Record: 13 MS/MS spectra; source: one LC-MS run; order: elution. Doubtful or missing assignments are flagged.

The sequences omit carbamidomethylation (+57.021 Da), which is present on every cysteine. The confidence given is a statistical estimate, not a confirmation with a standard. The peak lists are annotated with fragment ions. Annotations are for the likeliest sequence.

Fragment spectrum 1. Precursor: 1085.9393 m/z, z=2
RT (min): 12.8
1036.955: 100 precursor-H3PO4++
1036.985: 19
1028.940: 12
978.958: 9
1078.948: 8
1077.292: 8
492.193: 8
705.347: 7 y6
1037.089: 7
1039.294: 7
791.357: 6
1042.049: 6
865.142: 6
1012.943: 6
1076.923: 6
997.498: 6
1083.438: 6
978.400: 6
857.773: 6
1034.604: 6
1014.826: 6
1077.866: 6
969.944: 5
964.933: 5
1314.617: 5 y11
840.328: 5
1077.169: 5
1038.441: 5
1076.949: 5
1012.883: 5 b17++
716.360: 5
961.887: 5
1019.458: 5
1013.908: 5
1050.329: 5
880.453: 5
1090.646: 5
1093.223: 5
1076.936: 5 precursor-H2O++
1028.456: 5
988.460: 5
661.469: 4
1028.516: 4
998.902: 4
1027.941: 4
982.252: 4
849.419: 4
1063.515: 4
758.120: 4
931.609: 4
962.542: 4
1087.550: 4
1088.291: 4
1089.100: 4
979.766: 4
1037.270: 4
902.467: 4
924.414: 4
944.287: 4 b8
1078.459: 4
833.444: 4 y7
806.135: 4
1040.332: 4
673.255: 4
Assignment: S(+79.97)EEEQSSSS(+79.97)VKKDETNVK
Conf.: 50%
Alternatives: SEEEQS(+79.97)SSS(+79.97)VKKDETNVK [10%]; S(+79.97)EEEQSSS(+79.97)SVKKDETNVK [5%]; SEEEQSS(+79.97)SS(+79.97)VKKDETNVK [5%]
The fragments leave the site open.

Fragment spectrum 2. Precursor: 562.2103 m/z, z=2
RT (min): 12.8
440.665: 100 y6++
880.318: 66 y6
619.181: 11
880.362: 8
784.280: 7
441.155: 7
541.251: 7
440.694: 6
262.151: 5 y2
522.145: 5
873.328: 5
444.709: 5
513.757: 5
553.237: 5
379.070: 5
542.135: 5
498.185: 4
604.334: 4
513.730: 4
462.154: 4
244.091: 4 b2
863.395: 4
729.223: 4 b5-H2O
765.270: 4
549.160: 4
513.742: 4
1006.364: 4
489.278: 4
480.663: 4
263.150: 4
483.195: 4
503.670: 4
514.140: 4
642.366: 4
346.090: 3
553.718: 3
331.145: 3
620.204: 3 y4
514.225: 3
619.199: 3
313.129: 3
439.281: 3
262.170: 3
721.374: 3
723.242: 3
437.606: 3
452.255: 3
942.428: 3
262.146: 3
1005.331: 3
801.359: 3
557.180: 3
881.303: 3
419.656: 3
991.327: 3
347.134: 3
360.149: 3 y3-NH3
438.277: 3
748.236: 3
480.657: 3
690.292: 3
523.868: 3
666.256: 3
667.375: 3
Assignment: ENPYY(+79.97)DSR
Conf.: 70%

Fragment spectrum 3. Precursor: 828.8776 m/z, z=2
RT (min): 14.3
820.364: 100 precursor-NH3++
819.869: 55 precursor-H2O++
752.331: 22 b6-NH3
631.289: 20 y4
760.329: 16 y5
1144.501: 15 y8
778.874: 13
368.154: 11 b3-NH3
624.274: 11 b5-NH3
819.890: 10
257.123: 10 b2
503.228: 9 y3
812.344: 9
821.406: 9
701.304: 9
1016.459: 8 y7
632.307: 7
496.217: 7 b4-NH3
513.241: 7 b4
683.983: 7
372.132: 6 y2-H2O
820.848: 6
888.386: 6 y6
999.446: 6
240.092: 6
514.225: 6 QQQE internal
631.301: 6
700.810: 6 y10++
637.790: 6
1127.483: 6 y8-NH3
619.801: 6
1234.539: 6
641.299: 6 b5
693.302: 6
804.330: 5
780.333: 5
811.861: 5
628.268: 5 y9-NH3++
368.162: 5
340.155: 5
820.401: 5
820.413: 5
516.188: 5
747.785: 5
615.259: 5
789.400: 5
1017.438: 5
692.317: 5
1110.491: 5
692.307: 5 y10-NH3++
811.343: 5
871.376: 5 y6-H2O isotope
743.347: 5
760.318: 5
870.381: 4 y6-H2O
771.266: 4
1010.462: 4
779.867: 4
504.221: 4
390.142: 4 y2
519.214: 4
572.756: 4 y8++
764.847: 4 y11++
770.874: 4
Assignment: QQQQQQQEQLY(+79.97)K
Conf.: 99%
Calculated monoisotopic mass: 1655.7305 Da; Share of listed intensity explained: 62%; Bond coverage: 9 of 11; Source protein: Protein PRRC2B (PRRC2B, Q5JSZ5)

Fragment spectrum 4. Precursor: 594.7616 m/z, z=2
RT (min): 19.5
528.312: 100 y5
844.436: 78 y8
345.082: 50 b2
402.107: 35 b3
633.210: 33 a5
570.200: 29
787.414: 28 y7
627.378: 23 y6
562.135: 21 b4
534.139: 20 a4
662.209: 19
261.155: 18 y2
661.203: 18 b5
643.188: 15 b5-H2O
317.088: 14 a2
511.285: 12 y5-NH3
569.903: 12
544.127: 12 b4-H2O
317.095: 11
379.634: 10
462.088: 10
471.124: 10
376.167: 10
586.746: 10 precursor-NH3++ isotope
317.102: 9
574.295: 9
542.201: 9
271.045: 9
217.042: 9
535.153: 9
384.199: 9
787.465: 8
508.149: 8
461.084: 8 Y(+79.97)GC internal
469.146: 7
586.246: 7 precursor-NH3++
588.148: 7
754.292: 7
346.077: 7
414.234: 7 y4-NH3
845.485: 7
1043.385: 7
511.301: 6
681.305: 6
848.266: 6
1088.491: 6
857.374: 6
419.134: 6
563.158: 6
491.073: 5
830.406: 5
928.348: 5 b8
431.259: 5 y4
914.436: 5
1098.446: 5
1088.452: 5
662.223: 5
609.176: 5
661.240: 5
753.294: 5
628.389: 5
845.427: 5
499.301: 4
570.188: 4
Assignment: TY(+79.97)GCVPVANK
Conf.: 99%
Calculated monoisotopic mass: 1187.5046 Da; Share of listed intensity explained: 61%; Bond coverage: 6 of 9; Source protein: Sperm-associated antigen 7 (SPAG7, O75391)

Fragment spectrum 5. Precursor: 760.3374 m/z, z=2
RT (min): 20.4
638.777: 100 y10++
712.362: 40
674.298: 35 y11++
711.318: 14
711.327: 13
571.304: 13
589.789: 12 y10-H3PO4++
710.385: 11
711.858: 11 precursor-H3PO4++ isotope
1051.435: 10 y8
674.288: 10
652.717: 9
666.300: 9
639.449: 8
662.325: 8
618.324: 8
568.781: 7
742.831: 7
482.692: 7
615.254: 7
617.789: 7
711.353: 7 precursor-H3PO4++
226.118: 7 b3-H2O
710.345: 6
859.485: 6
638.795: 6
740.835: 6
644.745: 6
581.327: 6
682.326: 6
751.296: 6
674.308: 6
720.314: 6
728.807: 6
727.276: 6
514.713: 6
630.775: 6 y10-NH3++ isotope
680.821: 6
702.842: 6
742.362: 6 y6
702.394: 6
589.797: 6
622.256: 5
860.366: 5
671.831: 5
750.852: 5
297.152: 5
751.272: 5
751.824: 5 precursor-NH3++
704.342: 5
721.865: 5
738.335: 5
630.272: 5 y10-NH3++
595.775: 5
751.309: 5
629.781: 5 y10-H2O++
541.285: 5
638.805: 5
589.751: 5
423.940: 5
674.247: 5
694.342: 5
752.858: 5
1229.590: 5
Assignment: ATAPQT(+79.97)QHVSPM(+15.99)R
Conf.: 50%
Alternatives: ATAPQTQHVS(+79.97)PM(+15.99)R [40%]
The fragments leave the site open.
Source protein: Elongation factor 1-delta (EEF1D, P29692)

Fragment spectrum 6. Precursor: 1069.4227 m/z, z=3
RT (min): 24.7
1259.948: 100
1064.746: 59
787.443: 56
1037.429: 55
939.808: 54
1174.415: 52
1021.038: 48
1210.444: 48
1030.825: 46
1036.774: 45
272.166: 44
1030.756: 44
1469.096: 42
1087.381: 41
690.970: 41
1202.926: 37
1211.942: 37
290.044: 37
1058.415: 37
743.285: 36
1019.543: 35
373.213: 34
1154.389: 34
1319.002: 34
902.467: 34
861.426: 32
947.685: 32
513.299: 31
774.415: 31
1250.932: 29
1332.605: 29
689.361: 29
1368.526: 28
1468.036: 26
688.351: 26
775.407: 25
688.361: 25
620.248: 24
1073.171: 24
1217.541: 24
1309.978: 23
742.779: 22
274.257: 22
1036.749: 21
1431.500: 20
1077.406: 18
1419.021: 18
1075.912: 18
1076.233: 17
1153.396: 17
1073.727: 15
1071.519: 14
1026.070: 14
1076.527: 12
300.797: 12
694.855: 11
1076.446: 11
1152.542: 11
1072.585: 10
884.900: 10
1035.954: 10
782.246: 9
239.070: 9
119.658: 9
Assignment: unassigned

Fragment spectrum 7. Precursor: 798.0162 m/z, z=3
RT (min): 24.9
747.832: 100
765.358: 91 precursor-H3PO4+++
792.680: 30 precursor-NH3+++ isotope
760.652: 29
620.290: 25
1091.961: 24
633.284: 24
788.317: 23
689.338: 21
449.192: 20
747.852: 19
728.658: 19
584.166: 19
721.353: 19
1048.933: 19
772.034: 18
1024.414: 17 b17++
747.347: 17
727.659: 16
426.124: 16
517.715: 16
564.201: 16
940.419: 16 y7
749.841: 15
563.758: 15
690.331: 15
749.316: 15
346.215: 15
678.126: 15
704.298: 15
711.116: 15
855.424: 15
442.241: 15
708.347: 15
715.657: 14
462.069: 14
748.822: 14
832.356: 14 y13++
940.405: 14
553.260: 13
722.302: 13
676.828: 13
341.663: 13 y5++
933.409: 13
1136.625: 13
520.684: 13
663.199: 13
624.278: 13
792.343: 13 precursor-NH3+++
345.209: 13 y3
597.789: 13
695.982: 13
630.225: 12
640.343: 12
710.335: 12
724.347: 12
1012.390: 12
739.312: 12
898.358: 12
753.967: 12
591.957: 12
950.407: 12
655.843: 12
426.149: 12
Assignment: IPSTENSSQEIS(+79.97)VEERT(+79.97)PTK
Conf.: 20%
Alternatives: IPSTENSS(+79.97)QEISVEERT(+79.97)PTK [15%]
The fragments leave the site open.

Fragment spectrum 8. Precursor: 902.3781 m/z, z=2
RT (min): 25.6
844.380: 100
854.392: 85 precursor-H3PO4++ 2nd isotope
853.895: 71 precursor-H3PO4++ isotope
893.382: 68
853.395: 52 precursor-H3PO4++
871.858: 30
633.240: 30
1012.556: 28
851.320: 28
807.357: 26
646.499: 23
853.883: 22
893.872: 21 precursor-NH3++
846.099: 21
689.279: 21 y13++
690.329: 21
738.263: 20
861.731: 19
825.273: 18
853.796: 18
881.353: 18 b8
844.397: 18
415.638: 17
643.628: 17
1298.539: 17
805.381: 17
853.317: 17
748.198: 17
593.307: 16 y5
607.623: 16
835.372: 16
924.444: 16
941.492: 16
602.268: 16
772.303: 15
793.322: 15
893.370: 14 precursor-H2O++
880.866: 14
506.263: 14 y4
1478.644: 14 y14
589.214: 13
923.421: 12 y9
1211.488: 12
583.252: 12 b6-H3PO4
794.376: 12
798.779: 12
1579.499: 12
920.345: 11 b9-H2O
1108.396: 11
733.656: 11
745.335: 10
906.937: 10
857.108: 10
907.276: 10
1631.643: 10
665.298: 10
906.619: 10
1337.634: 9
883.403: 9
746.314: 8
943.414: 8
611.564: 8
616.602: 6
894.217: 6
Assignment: THSTSS(+79.97)SLGSGESPFSR
Conf.: 25%
Alternatives: THSTSSS(+79.97)LGSGESPFSR [15%]; T(+79.97)HSTSSSLGSGESPFSR [15%]; THS(+79.97)TSSSLGSGESPFSR [15%]
The fragments leave the site open.

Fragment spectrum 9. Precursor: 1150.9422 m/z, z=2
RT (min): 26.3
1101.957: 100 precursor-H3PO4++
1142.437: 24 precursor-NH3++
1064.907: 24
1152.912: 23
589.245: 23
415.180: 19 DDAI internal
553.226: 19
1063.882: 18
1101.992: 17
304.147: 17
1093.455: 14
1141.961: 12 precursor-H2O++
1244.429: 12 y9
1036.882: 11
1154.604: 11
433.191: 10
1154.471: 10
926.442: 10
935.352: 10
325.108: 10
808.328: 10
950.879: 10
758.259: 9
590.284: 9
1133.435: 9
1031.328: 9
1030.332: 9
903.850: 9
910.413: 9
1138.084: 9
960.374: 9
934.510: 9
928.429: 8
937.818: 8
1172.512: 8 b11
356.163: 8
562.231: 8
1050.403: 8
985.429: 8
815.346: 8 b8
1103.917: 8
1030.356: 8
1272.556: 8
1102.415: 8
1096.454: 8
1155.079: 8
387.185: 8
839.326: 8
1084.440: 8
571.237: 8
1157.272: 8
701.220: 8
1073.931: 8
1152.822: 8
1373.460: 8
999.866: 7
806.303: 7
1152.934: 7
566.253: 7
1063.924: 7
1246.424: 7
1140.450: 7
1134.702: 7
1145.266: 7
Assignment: (-17.03)-QAFDDAIAELDTLNEDS(+79.97)Y(+79.97)K
Conf.: 40%
Alternatives: (-17.03)-QAFDDAIAELDT(+79.97)LNEDSY(+79.97)K [15%]; (-17.03)-QAFDDAIAELDT(+79.97)LNEDS(+79.97)YK [10%]
The fragments leave the site open.

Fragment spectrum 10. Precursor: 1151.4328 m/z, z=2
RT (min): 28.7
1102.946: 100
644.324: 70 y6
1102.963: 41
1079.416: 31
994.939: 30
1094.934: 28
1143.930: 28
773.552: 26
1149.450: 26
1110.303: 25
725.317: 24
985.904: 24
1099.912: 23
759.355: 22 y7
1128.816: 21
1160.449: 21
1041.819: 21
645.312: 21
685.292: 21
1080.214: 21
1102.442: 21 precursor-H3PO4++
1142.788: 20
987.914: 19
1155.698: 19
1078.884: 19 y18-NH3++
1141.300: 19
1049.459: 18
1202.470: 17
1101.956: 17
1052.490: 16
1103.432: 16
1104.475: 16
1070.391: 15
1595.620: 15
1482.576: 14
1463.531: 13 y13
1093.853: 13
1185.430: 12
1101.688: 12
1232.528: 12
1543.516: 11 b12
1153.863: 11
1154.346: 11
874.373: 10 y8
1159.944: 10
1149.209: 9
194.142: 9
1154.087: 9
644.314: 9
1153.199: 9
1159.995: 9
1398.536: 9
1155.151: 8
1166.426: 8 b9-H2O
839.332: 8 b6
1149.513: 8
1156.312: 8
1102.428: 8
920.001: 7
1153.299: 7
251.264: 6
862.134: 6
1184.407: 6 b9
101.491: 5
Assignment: KWS(+79.97)LEDDDDDEDDPAEAEK
Conf.: 90%
Calculated monoisotopic mass: 2300.8482 Da; Share of listed intensity explained: 16%; Bond coverage: 5 of 18; Source protein: Probable ATP-dependent RNA helicase DDX46 (DDX46, Q7L014)

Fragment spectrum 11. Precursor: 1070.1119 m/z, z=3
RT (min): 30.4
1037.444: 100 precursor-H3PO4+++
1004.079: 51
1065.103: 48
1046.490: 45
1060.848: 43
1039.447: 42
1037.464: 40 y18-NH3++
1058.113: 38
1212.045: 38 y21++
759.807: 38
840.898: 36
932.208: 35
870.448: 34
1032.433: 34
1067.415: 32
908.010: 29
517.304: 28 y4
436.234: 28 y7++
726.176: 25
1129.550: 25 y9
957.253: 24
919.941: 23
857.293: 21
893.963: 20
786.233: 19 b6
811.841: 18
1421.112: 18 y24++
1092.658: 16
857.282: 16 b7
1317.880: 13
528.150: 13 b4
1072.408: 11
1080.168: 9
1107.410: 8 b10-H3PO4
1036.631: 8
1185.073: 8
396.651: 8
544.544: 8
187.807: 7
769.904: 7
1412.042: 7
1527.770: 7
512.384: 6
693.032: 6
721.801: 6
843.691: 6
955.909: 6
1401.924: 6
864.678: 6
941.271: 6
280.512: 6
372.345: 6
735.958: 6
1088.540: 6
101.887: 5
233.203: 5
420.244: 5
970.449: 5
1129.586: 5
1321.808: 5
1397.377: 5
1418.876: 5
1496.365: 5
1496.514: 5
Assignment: S(+79.97)ISCEEATCSDTSESILEEEPQENQKK
Conf.: 85%
Alternatives: SIS(+79.97)CEEATCSDTSESILEEEPQENQKK [5%]
The fragments leave the site open.
Calculated monoisotopic mass: 3207.3109 Da; Share of listed intensity explained: 28%; Bond coverage: 7 of 26; Source protein: Unconventional prefoldin RPB5 interactor 1 (URI1, O94763)

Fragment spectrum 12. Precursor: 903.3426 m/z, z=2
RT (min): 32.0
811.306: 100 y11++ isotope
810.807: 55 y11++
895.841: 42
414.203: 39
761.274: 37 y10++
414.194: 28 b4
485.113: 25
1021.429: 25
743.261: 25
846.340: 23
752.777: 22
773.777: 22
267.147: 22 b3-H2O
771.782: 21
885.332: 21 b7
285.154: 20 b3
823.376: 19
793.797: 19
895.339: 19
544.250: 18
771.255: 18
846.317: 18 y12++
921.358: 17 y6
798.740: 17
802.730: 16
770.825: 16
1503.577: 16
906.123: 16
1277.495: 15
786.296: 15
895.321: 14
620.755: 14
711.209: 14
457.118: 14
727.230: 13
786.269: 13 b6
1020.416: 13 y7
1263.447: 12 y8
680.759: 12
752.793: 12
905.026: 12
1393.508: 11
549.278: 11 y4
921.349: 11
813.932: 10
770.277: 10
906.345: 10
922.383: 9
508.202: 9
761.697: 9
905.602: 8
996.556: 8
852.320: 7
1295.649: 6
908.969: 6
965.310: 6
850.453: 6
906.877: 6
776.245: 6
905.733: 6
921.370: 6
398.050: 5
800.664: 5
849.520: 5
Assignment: NAVEEY(+79.97)VY(+79.97)EMRDK
Conf.: 99%
Calculated monoisotopic mass: 1804.6780 Da; Share of listed intensity explained: 34%; Bond coverage: 8 of 12; Source protein: Heat shock 70 kDa protein 4 (HSPA4, P34932)

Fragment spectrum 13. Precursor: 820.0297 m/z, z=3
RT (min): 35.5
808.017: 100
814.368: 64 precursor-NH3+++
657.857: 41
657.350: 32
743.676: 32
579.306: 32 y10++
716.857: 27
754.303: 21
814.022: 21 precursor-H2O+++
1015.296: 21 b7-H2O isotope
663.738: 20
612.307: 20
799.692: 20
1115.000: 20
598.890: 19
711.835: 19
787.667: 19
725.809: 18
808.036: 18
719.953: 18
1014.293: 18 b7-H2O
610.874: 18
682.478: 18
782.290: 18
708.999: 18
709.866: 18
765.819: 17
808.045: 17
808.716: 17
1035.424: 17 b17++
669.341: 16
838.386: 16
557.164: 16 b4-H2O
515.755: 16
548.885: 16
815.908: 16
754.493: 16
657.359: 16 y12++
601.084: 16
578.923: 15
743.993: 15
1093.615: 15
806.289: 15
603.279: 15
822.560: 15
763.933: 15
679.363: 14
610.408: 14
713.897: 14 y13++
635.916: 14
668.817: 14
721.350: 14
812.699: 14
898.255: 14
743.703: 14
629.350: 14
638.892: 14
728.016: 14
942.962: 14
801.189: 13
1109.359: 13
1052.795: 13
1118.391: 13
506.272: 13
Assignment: ETTY(+79.97)Y(+79.97)DVLGVKPNATQEELK
Conf.: 50%

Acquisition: The sample was obtained from Homo sapiens. Sample details: strain: HEK293T; material: cell lysate; extract: TiO2 phosphopeptide enrichment. Proteins were cut into peptides with trypsin.